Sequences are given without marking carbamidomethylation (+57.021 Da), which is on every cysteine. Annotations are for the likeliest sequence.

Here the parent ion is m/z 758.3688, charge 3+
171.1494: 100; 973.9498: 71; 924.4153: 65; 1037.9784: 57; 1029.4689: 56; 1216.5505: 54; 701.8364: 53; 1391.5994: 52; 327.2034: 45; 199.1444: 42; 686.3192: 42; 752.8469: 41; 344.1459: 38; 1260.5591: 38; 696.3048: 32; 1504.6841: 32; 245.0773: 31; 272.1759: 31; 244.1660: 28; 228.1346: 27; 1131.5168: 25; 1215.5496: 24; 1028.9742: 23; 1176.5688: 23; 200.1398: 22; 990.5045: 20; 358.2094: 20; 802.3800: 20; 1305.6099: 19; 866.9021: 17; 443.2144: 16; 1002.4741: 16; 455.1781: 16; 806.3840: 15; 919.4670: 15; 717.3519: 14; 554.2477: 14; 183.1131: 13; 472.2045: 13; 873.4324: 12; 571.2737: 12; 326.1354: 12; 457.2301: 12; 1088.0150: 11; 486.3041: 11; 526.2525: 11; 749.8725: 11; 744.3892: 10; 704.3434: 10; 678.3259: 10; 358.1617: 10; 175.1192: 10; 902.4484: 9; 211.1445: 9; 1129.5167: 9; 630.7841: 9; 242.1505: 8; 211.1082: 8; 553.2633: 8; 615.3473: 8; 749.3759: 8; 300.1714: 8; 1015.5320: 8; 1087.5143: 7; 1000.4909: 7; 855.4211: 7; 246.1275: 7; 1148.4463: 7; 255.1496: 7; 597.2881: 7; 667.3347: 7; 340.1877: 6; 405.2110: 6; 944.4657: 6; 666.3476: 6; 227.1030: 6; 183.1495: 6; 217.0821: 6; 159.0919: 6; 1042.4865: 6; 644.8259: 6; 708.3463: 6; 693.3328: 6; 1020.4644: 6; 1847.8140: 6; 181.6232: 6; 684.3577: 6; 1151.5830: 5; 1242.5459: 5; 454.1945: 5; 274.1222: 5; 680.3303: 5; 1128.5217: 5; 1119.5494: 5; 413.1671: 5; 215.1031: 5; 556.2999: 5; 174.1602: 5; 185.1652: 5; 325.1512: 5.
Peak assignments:
  244.1660 y2
  358.2094 y3
  486.3041 y4
  615.3473 y5
  744.3892 y6
  873.4324 y7
  1002.4741 y8
  1131.5168 y9
  1260.5591 y10
  630.7841 y10^2
  1391.5994 y11
  696.3048 y11^2
  1504.6841 y12
  752.8469 y12^2
  802.3800 y13^2
  866.9021 y14^2
  1847.8140 y15
  924.4153 y15^2
  973.9498 y16^2
  1037.9784 y17^2
  1087.5143 y18^2
  199.1444 b2
  327.2034 b3
  855.4211 y7-H2O
  1242.5459 y10-H2O
  1028.9742 y17-H2O^2
  1029.4689 y17-NH3^2
  171.1494 a2
  200.1398 int. VQ-CO
  215.1031 int. VD
  217.0821 int. DE-CO
  228.1346 int. VQ
  245.0773 int. DE
  326.1354 int. VDE-H2O
  344.1459 int. VDE
  443.2144 int. VDEV
  457.2301 int. DEVI
  472.2045 int. QVDE
  1088.0150 y18^2 isotope
Match: VVQVDEVIMEEEEEEKNPK (99%)
PTMs: none | Calculated mass: 2272.0781 Da | Precursor mass error: +2.9 ppm | Share of listed intensity explained: 61% | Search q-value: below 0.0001 | Neutral mass: 2272.085 Da

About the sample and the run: Sample origin: Cricetulus griseus. Experimental condition: strain: CHO-K1GS (non-antibody producing); material: cell pellet; medium: CD FortiCHO with 4 mM L-glutamine; treatment: cycloheximide before harvest; dose: 100 µg/ml for 5 min; time: 96 h (exponential phase). Digestion of the proteins employed trypsin. The mass spectrometer used was Orbitrap Eclipse, with HCD as the fragmentation method.